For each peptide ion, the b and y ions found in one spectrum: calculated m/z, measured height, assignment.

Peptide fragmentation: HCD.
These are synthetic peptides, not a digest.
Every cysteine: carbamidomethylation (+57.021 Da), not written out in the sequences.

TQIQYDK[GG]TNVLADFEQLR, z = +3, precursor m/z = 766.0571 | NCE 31
175.12	7	y1
230.11	99	b2
288.20	4	y2
343.20	19	b3
346.69	1	y5^2+
416.26	10	y3
471.26	9	b4
496.26	1	y8^2+
545.30	11	y4
603.79	3	b9^2+
634.32	7	b5
653.33	6	b10^2+
692.37	34	y5
749.35	5	b6
774.41	3	y12^2+
807.40	55	y6
831.93	3	y13^2+
878.44	100	y7
913.46	8	y14^2+
977.49	6	y15^2+
991.52	81	y8
1034.03	9	y16^2+
1090.59	14	y9
1204.63	11	y10
1206.57	2	b9
1305.68	11	y11
1825.91	1	y14

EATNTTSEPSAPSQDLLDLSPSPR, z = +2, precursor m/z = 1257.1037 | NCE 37
175.12	5	y1
201.09	9	b2
272.17	14	y2
302.13	8	b3
359.20	3	y3
416.18	5	b4
456.26	48	y4
517.23	7	b5
543.29	43	y5
618.27	2	b6
656.37	100	y6
712.87	3	y13^2+
771.40	20	y7
834.35	2	b8
840.43	2	y16^2+
884.48	9	y8
997.57	33	y9
1112.59	8	y10
1240.65	3	y11
1327.69	4	y12
1424.74	51	y13
1495.78	6	y14
1582.81	6	y15
1679.86	55	y16
1808.90	2	y17
1895.93	5	y18
1996.98	2	y19

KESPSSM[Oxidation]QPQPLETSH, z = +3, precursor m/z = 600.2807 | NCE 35
156.08	33	y1
243.11	14	y2
258.14	4	b2
342.17	15	y6^2+
344.16	20	y3
345.18	13	b3
382.17	4	b7^2+
442.23	2	b4
446.20	8	b8^2+
454.73	6	y8^2+
473.20	16	y4
494.72	6	b9^2+
529.26	10	b5
586.28	10	y5
616.29	13	b6
683.34	100	y6
763.33	17	b7
891.39	37	b8
908.45	18	y8
1116.50	3	b10

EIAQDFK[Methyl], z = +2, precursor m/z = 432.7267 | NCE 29
161.13	12	y1
243.13	5	b2
276.14	3	y4^2+
308.20	46	y2
311.66	6	y5^2+
423.22	43	y3
551.28	31	y4
622.32	100	y5
735.40	3	y6

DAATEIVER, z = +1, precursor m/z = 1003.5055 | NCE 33
175.12	59	y1
187.07	4	b2
258.11	7	b3
304.16	6	y2
359.16	12	b4
403.23	5	y3
488.20	35	b5
516.31	34	y4
601.28	26	b6
645.36	3	y5
700.35	4	b7
746.40	4	y6
888.48	100	y8

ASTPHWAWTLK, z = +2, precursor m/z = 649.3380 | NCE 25
147.11	16	y1
159.08	2	b2
260.20	10	y2
361.24	6	y3
471.25	26	y7^2+
494.24	6	b5
519.78	100	y8^2+
547.32	6	y4
570.30	22	y9^2+
613.82	7	y10^2+
618.36	10	y5
680.32	5	b6
751.35	5	b7
804.44	22	y6
937.43	4	b8
941.50	9	y7
1038.55	31	y8
1139.60	2	y9
1151.56	5	b10

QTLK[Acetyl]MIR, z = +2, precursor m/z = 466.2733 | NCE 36
175.12	70	y1
230.11	4	b2
288.20	33	y2
295.18	7	y4^2+
343.20	5	b3
351.72	5	y5^2+
419.24	98	y3
589.35	100	y4
702.43	76	y5
803.48	19	y6

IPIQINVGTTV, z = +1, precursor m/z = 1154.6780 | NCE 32
211.14	26	b2
219.13	2	y2
324.23	10	b3
452.29	100	b4
476.27	3	y5
565.37	28	b5
590.31	2	y6
679.41	38	b6
703.40	2	y7
778.48	16	b7
835.50	5	b8
1041.59	2	y10

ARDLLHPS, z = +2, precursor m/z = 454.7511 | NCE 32
203.10	100	y2
228.15	2	b2
340.16	2	y3
343.17	7	b3
353.70	11	b6^2+
456.26	8	b4
569.34	45	b5
706.40	72	b6

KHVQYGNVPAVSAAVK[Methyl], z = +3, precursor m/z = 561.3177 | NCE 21
365.23	1	b3
378.73	96	y8^2+
414.21	19	b7^2+
428.27	3	y9^2+
463.75	81	b8^2+
489.30	6	y5
493.29	2	b4
512.27	5	b9^2+
547.79	5	b10^2+
588.37	6	y6
597.32	4	b11^2+
659.41	9	y7
756.46	100	y8
827.42	15	b7
926.48	45	b8

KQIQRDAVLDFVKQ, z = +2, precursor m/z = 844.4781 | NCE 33
147.08	41	y1
257.16	8	b2
275.17	100	y2
370.24	3	b3
374.24	9	y3
420.74	3	b7^2+
470.27	17	b8^2+
521.31	11	y4
526.81	11	b9^2+
584.33	97	b10^2+
636.34	5	y5
654.40	8	b5
657.86	66	b11^2+
707.40	28	b12^2+
749.42	5	y6
769.43	11	b6
771.44	17	b13^2+
780.43	11	y13^2+
840.47	6	b7
939.54	20	b8
1052.62	11	b9
1167.65	58	b10
1314.72	23	b11
1413.78	25	b12